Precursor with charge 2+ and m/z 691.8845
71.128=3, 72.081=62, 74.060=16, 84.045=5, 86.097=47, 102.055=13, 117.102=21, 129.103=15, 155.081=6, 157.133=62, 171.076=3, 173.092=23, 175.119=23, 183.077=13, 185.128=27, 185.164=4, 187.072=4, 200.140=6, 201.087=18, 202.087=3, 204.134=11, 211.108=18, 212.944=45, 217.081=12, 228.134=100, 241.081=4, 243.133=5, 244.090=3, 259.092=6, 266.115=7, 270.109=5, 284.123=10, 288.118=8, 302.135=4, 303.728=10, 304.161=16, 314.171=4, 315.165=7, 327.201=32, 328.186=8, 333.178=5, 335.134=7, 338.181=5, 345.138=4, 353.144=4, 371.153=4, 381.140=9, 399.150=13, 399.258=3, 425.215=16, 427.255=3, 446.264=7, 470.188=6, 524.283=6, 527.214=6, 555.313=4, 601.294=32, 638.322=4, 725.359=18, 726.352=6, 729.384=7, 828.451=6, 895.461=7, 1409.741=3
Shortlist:
#1 VQVLDVKPAEER, probability 0.99
PTMs: none | Elemental formula: C60H103N17O20 | Calculated monoisotopic mass: 1381.7565 Da | Mass error: -1.5 ppm | Explained intensity: 45% | Cleavages seen: 7 of 11 | Precursor neutral mass: 1381.754 Da | Residues the ladder does not order: V1-Q2, L4-D5, P8-E10
Ion assignments:
71.128=3 = n/a, 72.081=62 = imm V, 74.060=16 = n/a, 84.045=5 = imm E-18, 86.097=47 = imm L/I, 102.055=13 = imm E, 117.102=21 = n/a, 129.103=15 = n/a, 155.081=6 = n/a, 157.133=62 = n/a, 171.076=3 = n/a, 173.092=23 = n/a, 175.119=23 = y1, 183.077=13 = n/a, 185.128=27 = n/a, 185.164=4 = n/a, 187.072=4 = n/a, 200.140=6 = a2, 201.087=18 = n/a, 202.087=3 = n/a, 204.134=11 = n/a, 211.108=18 = b2-17, 212.944=45 = n/a, 217.081=12 = n/a, 228.134=100 = b2, 241.081=4 = internal-EE-18, 243.133=5 = n/a, 244.090=3 = n/a, 259.092=6 = internal-EE, 266.115=7 = n/a, 270.109=5 = n/a, 284.123=10 = n/a, 288.118=8 = n/a, 302.135=4 = n/a, 303.728=10 = n/a, 304.161=16 = y2, 314.171=4 = n/a, 315.165=7 = n/a, 327.201=32 = b3, 328.186=8 = internal-VLD, 333.178=5 = n/a, 335.134=7 = n/a, 338.181=5 = n/a, 345.138=4 = n/a, 353.144=4 = n/a, 371.153=4 = n/a, 381.140=9 = n/a, 399.150=13 = n/a, 399.258=3 = n/a, 425.215=16 = n/a, 427.255=3 = internal-VLDV, 446.264=7 = n/a, 470.188=6 = n/a, 524.283=6 = n/a, 527.214=6 = n/a, 555.313=4 = b5, 601.294=32 = y5, 638.322=4 = n/a, 725.359=18 = n/a, 726.352=6 = n/a, 729.384=7 = y6, 828.451=6 = y7, 895.461=7 = n/a, 1409.741=3 = n/a
Likely also present: EATDAGLSNVSYR (2+), giving b2 201.09, b3 302.14, y2 338.18, y3 425.22, y4 524.28, y5 638.32, y6 725.36, y8 895.46

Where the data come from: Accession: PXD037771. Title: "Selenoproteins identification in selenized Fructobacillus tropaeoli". The sample analysed here came from Fructobacillus tropaeoli. For digestion, trypsin was used. Setup: Q Exactive HF, HCD.